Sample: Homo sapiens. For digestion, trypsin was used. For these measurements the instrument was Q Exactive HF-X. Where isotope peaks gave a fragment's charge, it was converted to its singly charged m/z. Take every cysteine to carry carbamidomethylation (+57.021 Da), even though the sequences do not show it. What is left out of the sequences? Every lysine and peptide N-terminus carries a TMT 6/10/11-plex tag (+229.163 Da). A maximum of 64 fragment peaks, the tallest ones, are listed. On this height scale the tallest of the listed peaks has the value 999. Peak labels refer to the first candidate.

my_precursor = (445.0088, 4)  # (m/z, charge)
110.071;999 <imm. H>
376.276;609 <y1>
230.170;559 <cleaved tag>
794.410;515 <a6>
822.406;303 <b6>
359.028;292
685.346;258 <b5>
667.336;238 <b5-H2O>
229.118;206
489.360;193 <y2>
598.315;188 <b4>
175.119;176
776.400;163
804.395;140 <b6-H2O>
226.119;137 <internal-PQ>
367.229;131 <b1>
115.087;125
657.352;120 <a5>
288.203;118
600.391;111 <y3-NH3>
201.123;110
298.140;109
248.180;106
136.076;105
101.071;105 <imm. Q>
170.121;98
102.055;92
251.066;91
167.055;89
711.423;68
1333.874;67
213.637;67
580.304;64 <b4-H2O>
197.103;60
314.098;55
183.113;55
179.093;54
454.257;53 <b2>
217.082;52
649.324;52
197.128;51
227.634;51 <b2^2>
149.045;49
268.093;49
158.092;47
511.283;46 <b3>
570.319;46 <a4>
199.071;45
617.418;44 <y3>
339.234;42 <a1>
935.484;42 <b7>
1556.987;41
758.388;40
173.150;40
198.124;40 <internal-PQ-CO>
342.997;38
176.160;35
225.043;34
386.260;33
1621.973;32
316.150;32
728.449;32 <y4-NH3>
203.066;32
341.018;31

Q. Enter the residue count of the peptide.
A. A total of 12 residues.

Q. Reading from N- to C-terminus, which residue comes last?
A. Lysine (K)

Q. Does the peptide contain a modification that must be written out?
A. No, none to report.

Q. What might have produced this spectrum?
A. HSGSSHLPQQLK (99%)

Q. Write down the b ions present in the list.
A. b1, b2, b3, b4, b5, b6 and b7.

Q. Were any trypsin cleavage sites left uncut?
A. None.

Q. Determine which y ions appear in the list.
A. y1, y2 and y3.